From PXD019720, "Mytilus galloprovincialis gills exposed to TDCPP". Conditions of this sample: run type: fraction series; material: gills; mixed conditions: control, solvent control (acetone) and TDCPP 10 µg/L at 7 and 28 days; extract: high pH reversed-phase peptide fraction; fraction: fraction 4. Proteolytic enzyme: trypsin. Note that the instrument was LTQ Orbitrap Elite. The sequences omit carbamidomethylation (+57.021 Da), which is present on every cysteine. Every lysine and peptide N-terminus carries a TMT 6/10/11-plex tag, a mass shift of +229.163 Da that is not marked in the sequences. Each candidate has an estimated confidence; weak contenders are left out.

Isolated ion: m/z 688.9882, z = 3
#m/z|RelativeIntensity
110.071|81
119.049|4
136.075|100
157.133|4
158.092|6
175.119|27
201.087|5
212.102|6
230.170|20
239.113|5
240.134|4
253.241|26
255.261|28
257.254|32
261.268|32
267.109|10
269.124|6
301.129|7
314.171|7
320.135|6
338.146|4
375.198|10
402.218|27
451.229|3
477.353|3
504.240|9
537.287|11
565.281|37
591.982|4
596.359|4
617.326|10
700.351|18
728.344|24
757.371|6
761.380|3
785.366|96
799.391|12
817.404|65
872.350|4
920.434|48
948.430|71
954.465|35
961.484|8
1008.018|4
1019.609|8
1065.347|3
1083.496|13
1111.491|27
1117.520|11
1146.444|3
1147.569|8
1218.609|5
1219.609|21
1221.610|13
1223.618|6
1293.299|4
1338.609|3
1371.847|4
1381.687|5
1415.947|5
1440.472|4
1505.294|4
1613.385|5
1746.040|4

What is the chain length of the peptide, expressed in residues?
Number of residues: 15.

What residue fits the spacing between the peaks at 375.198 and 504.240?
A residue mass of 129.043, that of glutamate (E), matches the observed gap of 129.042.

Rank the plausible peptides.
GDYYGYYHEAIEAER
Conf.: high
Other contenders: -

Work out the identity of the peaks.
110.071 imm(H) | 136.075 imm(Y) | 158.092 y1-17 | 175.119 y1 | 201.087 internal EA | 230.170 cleaved tag | 239.113 internal HE-28 | 267.109 internal HE | 301.129 internal YH | 314.171 internal EAI | 320.135 internal HEA-18 | 338.146 internal HEA | 375.198 y3 | 402.218 b2 | 451.229 internal HEAI | 504.240 y4 | 537.287 a3 | 565.281 b3 | 617.326 y5 | 700.351 a4 | 728.344 b4 | 757.371 a5 | 785.366 b5 | 799.391 y7-18 | 817.404 y7 | 920.434 a6 | 948.430 b6 | 954.465 y8 | 1083.496 a7 | 1111.491 b7 | 1117.520 y9

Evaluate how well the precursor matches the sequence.
The error is 0.0 ppm relative to the theoretical m/z of 688.9882.